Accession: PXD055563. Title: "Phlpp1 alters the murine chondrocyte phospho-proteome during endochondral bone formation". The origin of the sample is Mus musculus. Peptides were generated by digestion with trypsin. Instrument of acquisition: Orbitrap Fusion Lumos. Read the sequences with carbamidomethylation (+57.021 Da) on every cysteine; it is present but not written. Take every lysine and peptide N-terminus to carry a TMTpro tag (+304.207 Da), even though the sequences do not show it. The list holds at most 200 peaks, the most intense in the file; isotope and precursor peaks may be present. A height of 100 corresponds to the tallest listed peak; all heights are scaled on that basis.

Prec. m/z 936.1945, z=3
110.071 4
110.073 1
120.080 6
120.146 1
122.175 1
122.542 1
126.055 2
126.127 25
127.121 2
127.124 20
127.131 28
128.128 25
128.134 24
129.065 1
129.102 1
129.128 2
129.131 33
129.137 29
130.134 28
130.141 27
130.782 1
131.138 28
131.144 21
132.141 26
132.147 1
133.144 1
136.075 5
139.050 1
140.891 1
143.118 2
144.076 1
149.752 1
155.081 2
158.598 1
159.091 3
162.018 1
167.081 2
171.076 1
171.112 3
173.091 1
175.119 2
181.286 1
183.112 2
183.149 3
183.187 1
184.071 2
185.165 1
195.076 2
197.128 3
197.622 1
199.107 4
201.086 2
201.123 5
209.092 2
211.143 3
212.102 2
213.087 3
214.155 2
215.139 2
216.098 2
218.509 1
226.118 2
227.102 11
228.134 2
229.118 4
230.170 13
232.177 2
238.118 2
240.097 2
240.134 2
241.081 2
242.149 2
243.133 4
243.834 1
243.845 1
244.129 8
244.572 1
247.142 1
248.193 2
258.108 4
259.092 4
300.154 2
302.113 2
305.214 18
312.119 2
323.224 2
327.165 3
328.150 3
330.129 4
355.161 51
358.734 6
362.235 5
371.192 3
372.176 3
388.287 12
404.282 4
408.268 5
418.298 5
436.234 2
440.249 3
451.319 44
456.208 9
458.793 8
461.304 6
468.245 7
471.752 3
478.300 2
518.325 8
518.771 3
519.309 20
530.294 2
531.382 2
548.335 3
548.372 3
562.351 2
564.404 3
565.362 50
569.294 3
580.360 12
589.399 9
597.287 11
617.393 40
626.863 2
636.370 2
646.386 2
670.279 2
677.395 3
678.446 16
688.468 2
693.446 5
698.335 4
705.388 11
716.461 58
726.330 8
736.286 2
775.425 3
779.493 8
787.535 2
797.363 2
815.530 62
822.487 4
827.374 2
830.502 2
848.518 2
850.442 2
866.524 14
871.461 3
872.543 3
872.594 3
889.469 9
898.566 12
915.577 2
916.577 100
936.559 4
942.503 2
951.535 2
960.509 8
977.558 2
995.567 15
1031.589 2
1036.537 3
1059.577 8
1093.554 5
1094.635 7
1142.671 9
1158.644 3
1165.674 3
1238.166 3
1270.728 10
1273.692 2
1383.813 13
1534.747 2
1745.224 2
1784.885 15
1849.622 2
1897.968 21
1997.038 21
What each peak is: 451.319 [y1] | 565.362 [y2] | 678.446 [y3] | 779.493 [y4] | 866.524 [y5] | 995.567 [y6] | 1094.635 [y7] | 1165.674 [y8] | 362.235 [b1] | 461.304 [b2] | 518.325 [b3] | 617.393 [b4] | 716.461 [b5] | 815.530 [b6] | 916.577 [b7] | 1142.671 [b9] | 1270.728 [b10] | 1383.813 [b11] | 548.335 [y2-NH3] | 848.518 [y5-H2O] | 977.558 [y6-H2O] | 898.566 [b7-H2O] | 589.399 [a4] | 688.468 [a5] | 787.535 [a6] | 143.118 [internal AV-CO] | 171.112 [internal AV] | 173.091 [internal EA-CO] | 183.112 [internal VT-H2O] | 197.128 [internal TI-H2O] | 199.107 [internal TP] | 201.086 [internal EA] | 201.123 [internal VT] | 209.092 [internal PE-H2O] | 214.155 [internal QI-CO] | 215.139 [internal TI] | 227.102 [internal PE] | 228.134 [internal IN] | 229.118 [internal VE] | 240.097 [internal EQ-H2O] | 241.081 [internal EE-H2O] | 242.149 [internal QI] | 243.133 [internal IE] | 258.108 [internal EQ] | 259.092 [internal EE] | 300.154 [internal EAV] | 312.119 [internal EEA-H2O] | 328.150 [internal TPE] | 330.129 [internal EEA] | 355.161 [internal PEQ] | 371.192 [internal EQI] | 372.176 [internal IEE] | 456.208 [internal TPEQ] | 468.245 [internal PEQI] | 597.287 [internal PEQIE] | 726.330 [internal PEQIEE] | 305.214 [tag ion] | 126.127 [reporter] | 127.121 [reporter] | 127.124 [reporter] | 127.131 [reporter] | 128.128 [reporter] | 128.134 [reporter] | 129.128 [reporter] | 129.131 [reporter] | 129.137 [reporter] | 130.134 [reporter] | 130.141 [reporter] | 131.138 [reporter] | 131.144 [reporter] | 132.141 [reporter] | 132.147 [reporter] | 133.144 [reporter]
Rank 1: GVGVVVTPEQIEEAVESTINK
Posterior probability: 99%
Alternatives: nothing close
Elemental formula: C111[13C]14H210N26[15N]4O41; Monoisotopic mass: 2805.5621 Da; Precursor error: -0.1 ppm; Bonds covered: 18 of 20; Protein's organism: Mus musculus; Measured neutral mass: 2805.562 Da; Specificity: one end was not made by the enzyme; Residues whose order the peaks leave open: P8-E9